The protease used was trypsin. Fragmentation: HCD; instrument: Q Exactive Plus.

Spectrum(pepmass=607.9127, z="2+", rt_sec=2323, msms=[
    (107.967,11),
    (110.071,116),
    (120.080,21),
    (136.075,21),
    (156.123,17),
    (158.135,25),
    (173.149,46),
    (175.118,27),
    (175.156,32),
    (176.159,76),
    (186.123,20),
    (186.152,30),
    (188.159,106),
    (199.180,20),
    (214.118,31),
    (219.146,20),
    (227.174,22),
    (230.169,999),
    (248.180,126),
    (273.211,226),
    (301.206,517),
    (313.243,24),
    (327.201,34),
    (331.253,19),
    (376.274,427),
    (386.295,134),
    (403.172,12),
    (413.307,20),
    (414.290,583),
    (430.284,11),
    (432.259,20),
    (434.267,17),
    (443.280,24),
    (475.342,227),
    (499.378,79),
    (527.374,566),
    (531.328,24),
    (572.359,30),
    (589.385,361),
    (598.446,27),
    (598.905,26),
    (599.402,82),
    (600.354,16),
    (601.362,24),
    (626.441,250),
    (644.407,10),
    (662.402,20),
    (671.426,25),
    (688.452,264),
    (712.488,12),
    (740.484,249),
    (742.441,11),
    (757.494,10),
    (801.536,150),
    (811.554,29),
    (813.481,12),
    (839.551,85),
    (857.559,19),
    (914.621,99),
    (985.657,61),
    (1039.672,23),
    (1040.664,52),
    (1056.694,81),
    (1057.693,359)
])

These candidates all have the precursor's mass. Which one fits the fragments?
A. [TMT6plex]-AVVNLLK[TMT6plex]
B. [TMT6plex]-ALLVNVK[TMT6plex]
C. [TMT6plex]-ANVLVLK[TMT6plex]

Choice B, [TMT6plex]-ALLVNVK[TMT6plex].

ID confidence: 99%
Labelled peaks: {"internal VN-CO": 186.123, "internal LL-CO": 199.180, "internal VN": 214.118, "internal LL": 227.174, "intact tag": 230.169, "a1+": 273.211, "b1+": 301.206, "internal LVN": 327.201, "y1+": 376.274, "a2+": 386.295, "b2+": 414.290, "y2+": 475.342, "a3+": 499.378, "b3+": 527.374, "y3-NH3+": 572.359, "y3+": 589.385, "a4+": 598.446, "prec-H2O++": 598.905, "prec-NH3++": 599.402, "b4+": 626.441, "y4-NH3+": 671.426, "y4+": 688.452, "a5+": 712.488, "b5+": 740.484, "y5+": 801.536, "a6+": 811.554, "b6+": 839.551, "y6+": 914.621}